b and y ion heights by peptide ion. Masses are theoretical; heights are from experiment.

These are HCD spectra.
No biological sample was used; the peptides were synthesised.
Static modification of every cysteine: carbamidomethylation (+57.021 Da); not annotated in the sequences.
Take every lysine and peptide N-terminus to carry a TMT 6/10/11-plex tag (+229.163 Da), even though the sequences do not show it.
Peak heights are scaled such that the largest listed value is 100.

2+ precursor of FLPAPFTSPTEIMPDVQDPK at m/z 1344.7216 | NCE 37
376.276; 5% <y1+>
377.239; 33% <b1+>
473.328; 100% <y2+>
490.323; 32% <b2+>
587.375; 4% <b3+>
588.355; 4% <y3+>
658.413; 16% <b4+>
716.414; 2% <y4+>
815.482; 4% <y5+>
902.534; 3% <b6+>
1003.581; 3% <b7+>
1027.562; 8% <y7+>
1090.613; 3% <b8+>
1158.603; 4% <y8+>
1417.756; 2% <b11+>

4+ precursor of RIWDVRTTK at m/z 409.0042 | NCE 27
376.276; 10% <y1+>
400.734; 85% <b4++>
417.274; 100% <y5++>
474.787; 10% <y6++>

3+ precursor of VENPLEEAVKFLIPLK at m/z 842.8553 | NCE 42
329.239; 26% <b1+>
376.276; 52% <y1+>
458.281; 33% <b2+>
489.360; 10% <y2+>
572.324; 42% <b3+>
586.413; 100% <y3+>
658.957; 4% <y7++>
669.377; 6% <b4+>
699.497; 12% <y4+>
744.010; 2% <y9++>
782.461; 11% <b5+>
784.458; 29% <b10++>
812.581; 4% <y5+>
857.993; 18% <b11++>
911.504; 12% <b6+>
914.535; 10% <b12++>
959.649; 4% <y6+>
978.121; 2% <y13++>
1040.546; 12% <b7+>
1111.583; 11% <b8+>
1210.652; 8% <b9+>

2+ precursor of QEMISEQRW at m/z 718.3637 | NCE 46
205.097; 6% <y1+>
358.229; 33% <b1+>
361.198; 6% <y2+>
487.271; 100% <b2+>
489.257; 17% <y3+>
616.319; 1% <b8++>
618.312; 74% <b3+>
705.331; 3% <y5+>
731.396; 21% <b4+>
818.416; 14% <y6+>
947.471; 5% <b6+>
949.456; 4% <y7+>
1075.529; 5% <b7+>
1078.499; 4% <y8+>

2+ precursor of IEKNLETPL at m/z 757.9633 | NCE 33
229.155; 40% <y2+>
330.202; 9% <y3+>
343.254; 6% <b1+>
472.297; 11% <b2+>
528.845; 12% <b5++>
593.366; 74% <b6++>
643.890; 100% <b7++>
692.416; 4% <b8++>
829.555; 1% <b3+>
943.598; 1% <b4+>
1043.630; 1% <y7+>
1056.682; 1% <b5+>
1172.672; 2% <y8+>
1185.724; 7% <b6+>
1286.772; 7% <b7+>

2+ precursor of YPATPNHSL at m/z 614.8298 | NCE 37
110.071; 100% <Imm-H>
132.102; 2% <y1+>
219.134; 4% <y2+>
356.193; 16% <y3+>
393.234; 55% <b1+>
470.236; 2% <y4+>
490.286; 3% <b2+>
505.766; 10% <b7++>
549.282; 9% <b8++>
561.323; 21% <b3+>
567.289; 6% <y5+>
662.371; 52% <b4+>
668.336; 1% <y6+>
836.426; 3% <y8+>
873.467; 41% <b6+>

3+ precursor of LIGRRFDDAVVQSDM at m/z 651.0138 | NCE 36
150.058; 50% <y1+>
265.085; 25% <y2+>
335.234; 2% <b4++>
343.254; 7% <b1+>
352.117; 5% <y3+>
413.285; 5% <b5++>
456.338; 3% <b2+>
480.176; 5% <y4+>
486.819; 3% <b6++>
544.332; 56% <b7++>
579.244; 3% <y5+>
601.846; 100% <b8++>
637.364; 54% <b9++>
686.899; 77% <b10++>
736.433; 44% <b11++>
800.462; 21% <b12++>
843.978; 4% <b13++>
901.492; 18% <b14++>

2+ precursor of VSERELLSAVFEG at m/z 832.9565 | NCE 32
205.082; 5% <y2+>
329.239; 9% <b1+>
352.150; 16% <y3+>
451.219; 2% <y4+>
472.274; 3% <b6++>
528.816; 10% <b7++>
545.313; 4% <b3+>
572.332; 12% <b8++>
607.851; 50% <b9++>
657.385; 100% <b10++>
701.414; 1% <b4+>
730.919; 67% <b11++>
795.440; 83% <b12++>
830.457; 2% <b5+>
943.541; 2% <b6+>
1056.625; 3% <b7+>
1120.600; 2% <y10+>
1214.694; 5% <b9+>
1313.763; 9% <b10+>
1336.674; 3% <y12+>

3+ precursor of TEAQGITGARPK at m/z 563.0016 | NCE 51
237.168; 6% <y2++>
331.218; 24% <b1+>
376.276; 34% <y1+>
460.260; 62% <b2+>
473.328; 100% <y2+>
531.298; 49% <b3+>
659.356; 31% <b4+>
716.378; 51% <b5+>
757.488; 4% <y5+>
829.462; 8% <b6+>
858.536; 6% <y6+>
1028.641; 9% <y8+>
1156.700; 4% <y9+>

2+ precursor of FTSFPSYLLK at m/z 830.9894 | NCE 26
376.276; 41% <y1+>
377.239; 34% <b1+>
478.286; 19% <b2+>
489.360; 18% <y2+>
565.318; 26% <b3+>
602.444; 7% <y3+>
712.387; 89% <b4+>
852.539; 5% <y5+>
949.592; 100% <y6+>
1059.535; 7% <b7+>
1096.660; 17% <y7+>
1172.619; 17% <b8+>
1183.692; 20% <y8+>
1284.740; 26% <y9+>
1285.703; 27% <b9+>

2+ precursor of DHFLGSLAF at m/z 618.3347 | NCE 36
166.086; 21% <y1+>
237.123; 12% <y2+>
345.197; 12% <b1+>
371.708; 33% <b4++>
400.219; 56% <b5++>
443.735; 35% <b6++>
482.256; 100% <b2+>
500.277; 2% <b7++>
629.324; 71% <b3+>
742.409; 20% <b4+>
799.430; 18% <b5+>
886.462; 27% <b6+>
999.546; 5% <b7+>
1070.583; 2% <b8+>

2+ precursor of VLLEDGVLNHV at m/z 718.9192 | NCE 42
118.086; 1% <y1+>
255.145; 70% <y2+>
329.239; 68% <b1+>
369.188; 13% <y3+>
442.323; 70% <b2+>
555.407; 45% <b3+>
581.341; 1% <y5+>
638.362; 6% <y6+>
660.380; 1% <b10++>
684.449; 28% <b4+>
799.476; 52% <b5+>
856.498; 100% <b6+>
955.566; 49% <b7+>
1068.650; 13% <b8+>
1182.693; 9% <b9+>

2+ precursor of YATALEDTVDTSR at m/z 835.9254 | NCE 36
175.119; 37% <y1+>
262.151; 11% <y2+>
363.199; 100% <y3+>
393.234; 46% <b1+>
464.271; 32% <b2+>
478.226; 8% <y4+>
565.318; 31% <b3+>
577.294; 5% <y5+>
636.355; 43% <b4+>
678.342; 63% <y6+>
749.440; 29% <b5+>
793.369; 15% <y7+>
878.482; 17% <b6+>
922.411; 7% <y8+>
993.509; 36% <b7+>
1035.495; 10% <y9+>
1094.557; 13% <b8+>
1106.532; 13% <y10+>
1193.625; 3% <b9+>
1207.580; 15% <y11+>
1278.617; 21% <y12+>
1308.652; 14% <b10+>
1409.700; 1% <b11+>

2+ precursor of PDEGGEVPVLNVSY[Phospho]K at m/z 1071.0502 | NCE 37
376.276; 77% <y1+>
442.250; 76% <b2+>
571.292; 28% <b3+>
619.305; 16% <y2+>
628.314; 13% <b4+>
685.335; 10% <b5+>
706.337; 47% <y3+>
805.406; 14% <y4+>
814.378; 99% <b6+>
913.446; 100% <b7+>
919.449; 26% <y5+>
1010.499; 11% <b8+>
1032.533; 27% <y6+>
1109.568; 25% <b9+>
1222.652; 16% <b10+>
1228.654; 50% <y8+>
1336.695; 17% <b11+>